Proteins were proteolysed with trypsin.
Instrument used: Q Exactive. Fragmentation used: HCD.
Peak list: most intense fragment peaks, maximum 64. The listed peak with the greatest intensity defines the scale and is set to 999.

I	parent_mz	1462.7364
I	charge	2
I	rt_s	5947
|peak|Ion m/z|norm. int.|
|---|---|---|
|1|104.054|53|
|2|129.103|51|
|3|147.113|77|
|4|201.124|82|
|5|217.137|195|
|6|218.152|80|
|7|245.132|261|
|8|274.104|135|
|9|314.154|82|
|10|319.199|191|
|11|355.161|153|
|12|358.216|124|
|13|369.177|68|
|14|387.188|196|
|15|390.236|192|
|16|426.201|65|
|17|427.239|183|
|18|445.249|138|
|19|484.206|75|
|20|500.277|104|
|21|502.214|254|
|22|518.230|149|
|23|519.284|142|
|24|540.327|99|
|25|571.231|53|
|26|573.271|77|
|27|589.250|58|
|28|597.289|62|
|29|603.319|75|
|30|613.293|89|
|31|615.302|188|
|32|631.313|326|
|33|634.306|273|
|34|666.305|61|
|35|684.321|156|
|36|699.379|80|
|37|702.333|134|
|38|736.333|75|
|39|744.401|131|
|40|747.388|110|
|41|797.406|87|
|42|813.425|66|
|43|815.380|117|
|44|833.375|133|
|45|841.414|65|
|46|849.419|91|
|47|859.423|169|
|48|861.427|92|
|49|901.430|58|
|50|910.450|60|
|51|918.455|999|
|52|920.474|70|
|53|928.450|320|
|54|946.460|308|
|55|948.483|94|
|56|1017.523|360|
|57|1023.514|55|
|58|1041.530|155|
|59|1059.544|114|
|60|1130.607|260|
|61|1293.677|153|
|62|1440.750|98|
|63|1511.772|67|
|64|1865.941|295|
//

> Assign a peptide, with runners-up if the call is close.
MILSGELDSLPEQAFYLVGNIDEATAK (99%)

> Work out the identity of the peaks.
104.054 is imm(M) | 129.103 is y1-H2O | 147.113 is y1 | 201.124 is y2-NH3 | 217.137 is a2 | 218.152 is y2 | 245.132 is b2 | 274.104 is SGE internal | 319.199 is y3 | 355.161 is PEQ internal | 358.216 is b3 | 387.188 is LSGE internal | 390.236 is y4 | 426.201 is PEQA internal | 427.239 is b4-H2O | 445.249 is b4 | 519.284 is y5 | 573.271 is PEQAF internal | 603.319 is a6 | 631.313 is b6 | 634.306 is y6 | 736.333 is PEQAFY internal | 744.401 is b7 | 747.388 is y7 | 841.414 is b8-H2O | 859.423 is b8 | 861.427 is y8 | 901.430 is y9-NH3 | 918.455 is y9 | 928.450 is b9-H2O | 946.460 is b9 | 1017.523 is y10 | 1041.530 is b10-H2O | 1059.544 is b10 | 1130.607 is y11 | 1293.677 is y12 | 1440.750 is y13 | 1511.772 is y14 | 1865.941 is y17

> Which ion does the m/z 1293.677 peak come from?
The peak at m/z 1293.677 is assigned to y12, which represents the last 12 residues (YLVGNIDEATAK), charge 1+.

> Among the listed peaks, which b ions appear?
b2, b3, b4, b6, b7, b8, b9 and b10.

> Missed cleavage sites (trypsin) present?
Zero.

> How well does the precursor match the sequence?
m/z calculated: 1462.7335. Resulting error: +2.0 ppm.